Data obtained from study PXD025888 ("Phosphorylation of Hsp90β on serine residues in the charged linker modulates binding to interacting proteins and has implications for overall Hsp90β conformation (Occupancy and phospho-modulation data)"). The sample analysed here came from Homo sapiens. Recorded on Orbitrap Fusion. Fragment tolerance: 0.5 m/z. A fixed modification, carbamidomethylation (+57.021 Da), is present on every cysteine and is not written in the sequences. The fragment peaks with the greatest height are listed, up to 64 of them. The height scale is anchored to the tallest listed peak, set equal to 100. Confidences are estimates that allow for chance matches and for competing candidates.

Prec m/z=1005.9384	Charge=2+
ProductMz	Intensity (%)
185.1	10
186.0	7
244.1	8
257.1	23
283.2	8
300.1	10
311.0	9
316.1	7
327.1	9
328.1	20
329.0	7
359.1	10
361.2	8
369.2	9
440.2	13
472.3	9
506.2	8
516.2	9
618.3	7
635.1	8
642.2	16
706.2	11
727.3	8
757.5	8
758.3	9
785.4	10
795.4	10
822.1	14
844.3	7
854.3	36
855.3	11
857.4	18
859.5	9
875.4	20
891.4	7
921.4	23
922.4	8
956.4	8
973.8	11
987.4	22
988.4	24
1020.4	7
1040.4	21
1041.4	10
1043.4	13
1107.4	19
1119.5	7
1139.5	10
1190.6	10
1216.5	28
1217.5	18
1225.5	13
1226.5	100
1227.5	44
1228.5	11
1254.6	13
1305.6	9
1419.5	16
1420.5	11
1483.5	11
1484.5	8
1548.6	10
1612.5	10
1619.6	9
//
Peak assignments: 185.1 y1 | 257.1 b3 | 300.1 a4 | 311.0 b4-17 | 328.1 b4 | 359.1 y3 | 506.2 y4 | 618.3 y5-17 | 635.1 y5 | 642.2 b7 | 706.2 y6 | 921.4 y8 | 922.4 y8 M+1 | 1020.4 y9 | 1107.4 y10 | 1254.6 y11 | 1305.6 b13 | 1483.5 y13 | 1484.5 y13 M+1 | 1612.5 y14
Best match: AANAAENDFSVSQAEM(+15.99)SSR(+10.01)
Probability: 99%
Precursor error: -0.1 ppm
Cleavages seen: 14 of 18
Protein match: ATP-binding cassette sub-family F member 1 (ABCF1, Q8NE71)
Location: 276-294
Residues the ladder does not order: A1-N3, S12-Q13